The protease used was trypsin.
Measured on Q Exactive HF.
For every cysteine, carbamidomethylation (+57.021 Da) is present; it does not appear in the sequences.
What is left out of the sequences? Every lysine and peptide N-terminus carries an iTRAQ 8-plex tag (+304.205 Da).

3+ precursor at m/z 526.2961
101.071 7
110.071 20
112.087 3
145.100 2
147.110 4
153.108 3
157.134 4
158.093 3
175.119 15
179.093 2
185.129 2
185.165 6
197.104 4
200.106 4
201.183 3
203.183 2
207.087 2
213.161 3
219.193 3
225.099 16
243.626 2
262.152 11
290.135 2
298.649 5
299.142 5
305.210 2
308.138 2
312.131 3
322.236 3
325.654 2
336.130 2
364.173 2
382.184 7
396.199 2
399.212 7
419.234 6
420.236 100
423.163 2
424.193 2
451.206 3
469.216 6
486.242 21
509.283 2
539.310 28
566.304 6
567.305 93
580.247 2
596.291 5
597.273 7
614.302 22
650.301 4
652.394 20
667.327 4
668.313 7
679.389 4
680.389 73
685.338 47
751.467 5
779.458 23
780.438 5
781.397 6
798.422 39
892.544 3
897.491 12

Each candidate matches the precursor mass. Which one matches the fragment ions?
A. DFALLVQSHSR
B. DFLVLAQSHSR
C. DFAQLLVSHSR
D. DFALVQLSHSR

Choice B (DFLVLAQSHSR). The b and y ion matches total 9 for A, 15 for B, 8 for C and 8 for D.

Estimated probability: 0.99
Fragment ions: 175.119 [y1]; 262.152 [y2]; 399.212 [y3]; 200.106 [y3^2+]; 486.242 [y4]; 243.626 [y4^2+]; 614.302 [y5]; 685.338 [y6]; 798.422 [y7]; 897.491 [y8]; 420.236 [b1]; 567.305 [b2]; 680.389 [b3]; 779.458 [b4]; 892.544 [b5]; 158.093 [y1-NH3]; 382.184 [y3-NH3]; 469.216 [y4-NH3]; 596.291 [y5-H2O]; 597.273 [y5-NH3]; 298.649 [y5-H2O^2+]; 299.142 [y5-NH3^2+]; 667.327 [y6-H2O]; 668.313 [y6-NH3]; 781.397 [y7-NH3]; 539.310 [a2]; 652.394 [a3]; 751.467 [a4]; 157.134 [int LA-CO]; 185.129 [int LA]; 185.165 [int LV-CO]; 197.104 [int SH-CO]; 207.087 [int SH-H2O]; 213.161 [int LV]; 225.099 [int SH]; 312.131 [int SHS]; 424.193 [int AQSH]; 101.071 [immonium Q]; 110.071 [immonium H]; 112.087 [immonium R-NH3]